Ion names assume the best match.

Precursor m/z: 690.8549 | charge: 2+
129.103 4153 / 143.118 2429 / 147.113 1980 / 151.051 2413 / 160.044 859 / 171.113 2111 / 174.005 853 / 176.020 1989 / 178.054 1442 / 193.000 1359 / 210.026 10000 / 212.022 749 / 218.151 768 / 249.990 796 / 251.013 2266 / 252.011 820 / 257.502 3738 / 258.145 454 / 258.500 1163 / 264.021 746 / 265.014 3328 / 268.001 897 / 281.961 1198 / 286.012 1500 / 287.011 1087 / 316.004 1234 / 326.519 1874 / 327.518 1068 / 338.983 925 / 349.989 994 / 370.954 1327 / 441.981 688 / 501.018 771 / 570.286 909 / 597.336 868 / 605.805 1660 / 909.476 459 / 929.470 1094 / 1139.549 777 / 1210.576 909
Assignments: 147.113 is y1 +K; 218.151 is y2 +A; 909.476 is y8; 1139.549 is y10 +TE; 570.286 is y10^2+; 605.805 is y11^2+ +A; 171.113 is b2 +GI; 129.103 is y1-H2O; 143.118 is a2
Possible peptides:
1. GIATEDKTFEAAK | 90%
Explained intensity: 24%; Cleavages seen: 5 of 12; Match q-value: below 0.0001; Order not fixed by the main ion series: G1-I2, T4-E5, D6-A11

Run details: Cleavage enzyme: trypsin. The measurements were made on Q Exactive.